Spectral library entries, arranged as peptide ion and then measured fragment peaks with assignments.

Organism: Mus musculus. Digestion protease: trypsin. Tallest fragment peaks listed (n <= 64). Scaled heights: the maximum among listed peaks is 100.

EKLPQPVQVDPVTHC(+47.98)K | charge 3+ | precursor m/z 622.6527
* peak(101.071, 27) = imm. Q
* peak(110.072, 13) = imm. H
* peak(115.087, 15)
* peak(120.081, 6)
* peak(129.102, 39) = y1-H2O
* peak(130.086, 9) = y1-NH3
* peak(136.076, 21)
* peak(147.113, 11) = y1
* peak(169.133, 36) = PV-CO internal
* peak(175.120, 7)
* peak(183.113, 6)
* peak(185.165, 12)
* peak(197.128, 14) = PV internal
* peak(198.123, 6) = PQ-CO internal
* peak(200.139, 8) = VQ-CO internal
* peak(213.160, 6)
* peak(226.118, 34) = PQ internal
* peak(228.134, 8) = VQ internal
* peak(235.143, 7)
* peak(239.114, 9) = TH internal
* peak(240.134, 22) = b2-H2O
* peak(258.144, 11) = b2
* peak(298.107, 17) = y2
* peak(325.147, 6)
* peak(325.184, 24)
* peak(335.210, 6)
* peak(338.193, 6) = b6-H2O²⁺
* peak(343.161, 9) = QVD internal
* peak(353.219, 14) = b3-H2O
* peak(366.671, 47) = y6²⁺
* peak(371.229, 29) = b3
* peak(373.731, 6)
* peak(422.233, 6)
* peak(424.179, 7) = y7²⁺
* peak(435.160, 28) = y3
* peak(435.230, 13)
* peak(450.271, 8) = b4-H2O
* peak(467.299, 6) = KLPQ internal
* peak(478.275, 11)
* peak(518.196, 9)
* peak(536.212, 69) = y4
* peak(539.283, 23) = PVQVD internal
* peak(549.342, 6)
* peak(561.304, 6)
* peak(578.330, 32) = b5-H2O
* peak(586.229, 9) = PVTHC(+47.98) internal
* peak(596.341, 27) = b5
* peak(635.280, 14) = y5
* peak(636.302, 7)
* peak(650.367, 9)
* peak(714.321, 12) = y6-H2O
* peak(732.333, 100) = y6
* peak(734.327, 6)
* peak(764.387, 9)
* peak(774.452, 12) = b7-H2O
* peak(792.460, 9) = b7
* peak(847.356, 21) = y7
* peak(853.514, 10)
* peak(854.517, 20)
* peak(902.503, 8) = b8-H2O
* peak(920.520, 6) = b8
* peak(946.424, 12) = y8
* peak(1057.463, 12) = y9-NH3
* peak(1134.610, 6) = b10
Match probability: 90%